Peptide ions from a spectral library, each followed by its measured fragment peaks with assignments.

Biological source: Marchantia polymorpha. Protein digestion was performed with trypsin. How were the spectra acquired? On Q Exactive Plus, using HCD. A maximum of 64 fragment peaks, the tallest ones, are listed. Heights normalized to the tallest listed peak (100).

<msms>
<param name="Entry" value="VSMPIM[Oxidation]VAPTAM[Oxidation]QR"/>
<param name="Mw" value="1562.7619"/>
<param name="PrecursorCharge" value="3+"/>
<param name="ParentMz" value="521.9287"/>
<mz>104.053 120.081 129.102 143.118 147.113 157.133 159.113 171.113 175.119 183.112 183.149 185.128 185.164 187.107 197.128 201.122 211.144 219.116 221.128 239.174 242.150 247.110 250.648 284.196 300.137 318.147 327.239 328.179 338.163 355.233 358.179 360.178 403.229 457.248 489.220 500.288 510.273 518.255 528.284 544.279 558.230 589.293 622.297 625.336 637.338 638.329 655.351 657.307 675.320 688.361 701.343 719.349 726.394 730.430 756.368 759.398 774.379 790.381 794.366 801.467 825.452 872.487 889.451 1036.479</mz>
<intensity>19 12 5 69 8 8 9 68 21 4 10 20 5 13 4 7 7 4 7 7 4 5 5 32 5 7 4 5 43 16 32 20 16 17 4 5 4 12 24 4 8 49 12 4 4 3 82 18 21 54 10 100 8 4 4 60 4 9 4 5 6 51 7 4</intensity>
<assignment>"M immonium" "" "" "" "" "" "a(2)" "" "y(1)" "" "" "" "" "b(2)" "" "" "" "" "" "" "" "" "" "" "b(3)-H2O" "b(3)" "" "y(6)-CH4SO^2" "" "" "internal PIM[Oxidation]" "y(6)^2" "" "y(4)-CH4SO" "internal MPIM[Oxidation]" "a(5)" "b(5)-H2O" "" "b(5)" "" "" "" "y(5)" "internal PIM[Oxidation]VAP" "" "" "y(6)-CH4SO" "b(6)-H2O" "b(6)" "" "y(6)-H2O" "y(6)" "" "" "" "" "" "y(7)" "" "" "y(8)-CH4SO" "" "y(8)" ""</assignment>
</msms>
Probability correct: 99%